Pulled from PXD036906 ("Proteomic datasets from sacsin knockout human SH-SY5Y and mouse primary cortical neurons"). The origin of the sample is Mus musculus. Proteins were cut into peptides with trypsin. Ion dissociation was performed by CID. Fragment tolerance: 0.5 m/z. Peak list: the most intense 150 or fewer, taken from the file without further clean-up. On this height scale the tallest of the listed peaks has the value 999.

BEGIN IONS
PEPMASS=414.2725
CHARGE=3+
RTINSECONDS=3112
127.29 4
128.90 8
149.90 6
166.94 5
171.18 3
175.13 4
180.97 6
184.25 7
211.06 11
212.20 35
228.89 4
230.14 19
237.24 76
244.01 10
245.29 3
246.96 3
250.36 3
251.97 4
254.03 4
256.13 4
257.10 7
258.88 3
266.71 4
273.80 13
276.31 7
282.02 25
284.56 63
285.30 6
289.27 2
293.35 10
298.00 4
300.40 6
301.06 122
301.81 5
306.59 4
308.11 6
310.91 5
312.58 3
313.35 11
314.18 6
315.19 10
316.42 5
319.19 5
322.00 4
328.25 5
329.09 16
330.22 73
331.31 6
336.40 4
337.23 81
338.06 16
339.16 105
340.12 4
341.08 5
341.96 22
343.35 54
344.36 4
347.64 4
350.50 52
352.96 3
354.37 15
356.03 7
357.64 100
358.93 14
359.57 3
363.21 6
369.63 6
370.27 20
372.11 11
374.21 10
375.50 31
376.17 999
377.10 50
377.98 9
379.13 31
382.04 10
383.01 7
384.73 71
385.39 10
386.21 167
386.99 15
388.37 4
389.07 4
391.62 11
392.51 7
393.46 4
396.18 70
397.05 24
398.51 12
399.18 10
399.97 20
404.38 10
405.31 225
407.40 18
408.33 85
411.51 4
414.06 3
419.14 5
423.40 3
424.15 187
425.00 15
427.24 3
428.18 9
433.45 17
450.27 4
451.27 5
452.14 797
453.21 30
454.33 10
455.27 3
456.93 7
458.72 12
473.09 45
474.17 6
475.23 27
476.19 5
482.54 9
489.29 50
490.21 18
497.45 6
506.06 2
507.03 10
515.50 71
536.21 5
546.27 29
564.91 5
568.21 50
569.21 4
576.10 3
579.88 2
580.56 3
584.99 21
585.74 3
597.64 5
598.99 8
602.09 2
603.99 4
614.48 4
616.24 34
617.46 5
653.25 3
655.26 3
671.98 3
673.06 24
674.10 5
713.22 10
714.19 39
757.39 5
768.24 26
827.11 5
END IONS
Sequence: [+229.1629]-QLPSIPK[+229.1629] (strong, 95%)
Protein: AKT-interacting protein (Aktip, Q64362)
Neutral mass: 1239.796 Da
Peak annotations:
376.17,y1
424.15,b6-18^2
386.21,y5^2
408.33,prec-18^3
337.23,y4^2
237.24,y2^2
330.22,a1
384.73,b5^2
568.21,b3
377.10,y1 M+1
473.09,y2
768.24,b5
474.17,y2 M+1
569.21,b3 M+1